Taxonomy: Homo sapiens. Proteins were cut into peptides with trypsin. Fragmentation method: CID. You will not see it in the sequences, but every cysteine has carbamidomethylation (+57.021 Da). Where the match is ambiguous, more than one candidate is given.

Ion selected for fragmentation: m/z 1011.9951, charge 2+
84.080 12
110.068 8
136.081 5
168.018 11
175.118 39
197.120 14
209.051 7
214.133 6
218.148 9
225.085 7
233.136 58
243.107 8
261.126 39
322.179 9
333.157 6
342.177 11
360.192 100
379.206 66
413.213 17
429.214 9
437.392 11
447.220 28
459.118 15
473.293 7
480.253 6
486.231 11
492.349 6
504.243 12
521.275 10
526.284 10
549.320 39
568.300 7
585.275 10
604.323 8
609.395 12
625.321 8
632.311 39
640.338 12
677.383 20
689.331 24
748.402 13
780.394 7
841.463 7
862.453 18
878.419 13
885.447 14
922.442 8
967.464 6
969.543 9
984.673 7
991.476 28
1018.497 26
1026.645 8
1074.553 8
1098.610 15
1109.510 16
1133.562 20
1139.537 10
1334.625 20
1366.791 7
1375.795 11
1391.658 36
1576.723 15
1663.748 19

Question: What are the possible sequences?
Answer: M[+15.9949]LVSGQGPVM[+15.9949]ENAQGLGFR (confidence 99%)

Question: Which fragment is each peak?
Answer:
| m/z | ion |
|---|---|
| 175.118 | y1 |
| 233.136 | a2 |
| 243.107 | GQG internal |
| 261.126 | b2 |
| 322.179 | y2 |
| 342.177 | b3-H2O |
| 360.192 | b3 |
| 379.206 | y3 |
| 429.214 | b4-H2O |
| 447.220 | b4 |
| 486.231 | b5-H2O |
| 504.243 | b5 |
| 549.320 | y5 |
| 632.311 | b6 |
| 677.383 | y6 |
| 689.331 | b7 |
| 748.402 | y7 |
| 862.453 | y8 |
| 885.447 | b9 |
| 991.476 | y9 |
| 1334.625 | y12 |
| 1391.658 | y13 |
| 1576.723 | y15 |
| 1663.748 | y16 |

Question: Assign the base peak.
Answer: m/z: 360.192 | Ion: b3 | Description: the first 3 residues (MLV), charge 1+

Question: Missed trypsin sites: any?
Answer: No, none.

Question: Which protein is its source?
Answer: Haloacid dehalogenase-like hydrolase domain-containing 5 (HDHD5, Q9BXW7), residues 134 to 152.

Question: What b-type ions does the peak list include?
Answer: b2, b3, b4, b5, b6, b7 and b9.